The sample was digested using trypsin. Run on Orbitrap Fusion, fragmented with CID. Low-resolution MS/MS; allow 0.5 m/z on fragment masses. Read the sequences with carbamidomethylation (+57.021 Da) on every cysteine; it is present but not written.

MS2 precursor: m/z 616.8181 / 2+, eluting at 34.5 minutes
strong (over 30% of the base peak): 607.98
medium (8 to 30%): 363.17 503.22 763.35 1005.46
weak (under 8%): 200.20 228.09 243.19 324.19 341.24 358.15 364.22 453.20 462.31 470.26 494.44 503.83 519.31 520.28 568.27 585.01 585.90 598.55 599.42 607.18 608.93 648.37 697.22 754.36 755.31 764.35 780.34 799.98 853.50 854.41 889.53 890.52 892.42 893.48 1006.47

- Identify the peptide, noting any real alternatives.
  {"QVLEDEGVSTR": "99%"}

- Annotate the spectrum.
  b2 (228.09), b3-NH3 (324.19), b3 (341.24), y3 (363.17), y3 13C (364.22), b4-NH3 (453.20), y4 (462.31), b4 (470.26), y9 2+ (503.22), y5 (519.31), y5 13C (520.28), b5-NH3 (568.27), precursor-H2O 2+ (607.98), y6 (648.37), b6-NH3 (697.22), b7-NH3 (754.36), b7-NH3 13C (755.31), y7 (763.35), y7 13C (764.35), b8-NH3 (853.50), b8-NH3 13C (854.41), y8 (892.42), y8 13C (893.48), y9 (1005.46), y9 13C (1006.47)

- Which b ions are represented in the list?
  b2, b3 and b4.

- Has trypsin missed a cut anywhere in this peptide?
  None present.

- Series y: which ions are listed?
  y3, y4, y5, y6, y7, y8 and y9.

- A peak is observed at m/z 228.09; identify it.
  The identity of the m/z 228.09 peak is b2: the first 2 residues (QV), charge 1+.